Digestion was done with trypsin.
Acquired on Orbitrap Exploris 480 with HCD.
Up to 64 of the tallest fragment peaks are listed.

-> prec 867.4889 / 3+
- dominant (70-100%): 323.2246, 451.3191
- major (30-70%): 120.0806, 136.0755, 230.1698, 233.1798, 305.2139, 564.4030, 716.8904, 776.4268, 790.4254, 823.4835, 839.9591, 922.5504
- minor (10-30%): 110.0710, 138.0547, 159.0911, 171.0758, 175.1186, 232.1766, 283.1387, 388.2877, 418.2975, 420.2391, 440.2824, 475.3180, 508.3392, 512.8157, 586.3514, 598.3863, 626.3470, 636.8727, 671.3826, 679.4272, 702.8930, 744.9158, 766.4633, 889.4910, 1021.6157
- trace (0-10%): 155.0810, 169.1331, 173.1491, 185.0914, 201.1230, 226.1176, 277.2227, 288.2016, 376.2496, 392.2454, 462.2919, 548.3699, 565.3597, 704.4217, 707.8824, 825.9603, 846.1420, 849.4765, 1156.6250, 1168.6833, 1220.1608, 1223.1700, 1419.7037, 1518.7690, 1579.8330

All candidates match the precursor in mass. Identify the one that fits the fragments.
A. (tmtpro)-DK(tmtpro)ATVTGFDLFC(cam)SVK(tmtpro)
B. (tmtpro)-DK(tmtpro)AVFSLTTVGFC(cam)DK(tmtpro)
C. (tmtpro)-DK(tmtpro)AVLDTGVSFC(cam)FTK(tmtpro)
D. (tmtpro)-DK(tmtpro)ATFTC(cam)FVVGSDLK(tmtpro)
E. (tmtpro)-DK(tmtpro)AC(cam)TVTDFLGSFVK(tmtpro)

Candidate D.

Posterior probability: 99%
Peak identities: 451.3191 (y1) | 564.4030 (y2) | 679.4272 (y3) | 766.4633 (y4) | 823.4835 (y5) | 922.5504 (y6) | 1021.6157 (y7) | 1168.6833 (y8) | 420.2391 (b1) | 462.2919 (b3^2) | 512.8157 (b4^2) | 586.3514 (b5^2) | 636.8727 (b6^2) | 716.8904 (b7^2) | 1579.8330 (b8) | 790.4254 (b8^2) | 839.9591 (b9^2) | 889.4910 (b10^2) | 707.8824 (b7-H2O^2) | 392.2454 (a1) | 120.0806 (F immonium) | 305.2139 (whole tag)